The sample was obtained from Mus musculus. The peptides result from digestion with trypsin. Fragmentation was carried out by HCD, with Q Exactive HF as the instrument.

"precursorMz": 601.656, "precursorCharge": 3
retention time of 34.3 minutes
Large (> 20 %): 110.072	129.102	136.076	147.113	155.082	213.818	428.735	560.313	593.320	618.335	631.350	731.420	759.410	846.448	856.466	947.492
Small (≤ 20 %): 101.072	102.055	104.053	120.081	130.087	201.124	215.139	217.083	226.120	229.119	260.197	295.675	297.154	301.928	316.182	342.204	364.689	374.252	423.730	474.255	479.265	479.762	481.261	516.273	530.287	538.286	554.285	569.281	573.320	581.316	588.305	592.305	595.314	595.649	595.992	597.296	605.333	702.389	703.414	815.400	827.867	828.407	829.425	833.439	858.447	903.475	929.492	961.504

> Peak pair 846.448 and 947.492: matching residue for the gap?
The separation is 101.044, consistent with threonine (T) at residue mass 101.048.

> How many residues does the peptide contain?
17 residues long.

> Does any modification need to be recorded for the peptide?
No, none to report.

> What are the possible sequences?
{"VRQYALDTPGAAGEARK": "99%"}

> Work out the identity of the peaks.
{"428.735": "y_9(2+)", "846.448": "b_7", "856.466": "y_9", "759.410": "y_8", "947.492": "b_8", "129.102": "y_1-18", "147.113": "y_1", "593.320": "y_12(2+)", "560.313": "y_5", "631.350": "y_6", "618.335": "b_5", "136.076": "imm. Y", "731.420": "b_6", "155.082": "int(PG)", "474.255": "b_8(2+)", "702.389": "y_7", "130.087": "y_1-17", "226.120": "int(PGA)", "595.649": "p-18(3+)", "201.124": "int(LD-28)", "101.072": "imm. Q", "374.252": "y_3", "929.492": "b_8-18", "229.119": "int(LD)", "102.055": "imm. E", "217.083": "int(DT)", "829.425": "b_7-17", "316.182": "y_6(2+)", "423.730": "b_7(2+)", "479.265": "y_10(2+)", "297.154": "int(PGAA)"}

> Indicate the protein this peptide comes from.
Probable cysteine--tRNA ligase, mitochondrial (Cars2, Q8BYM8), residues 482 to 498.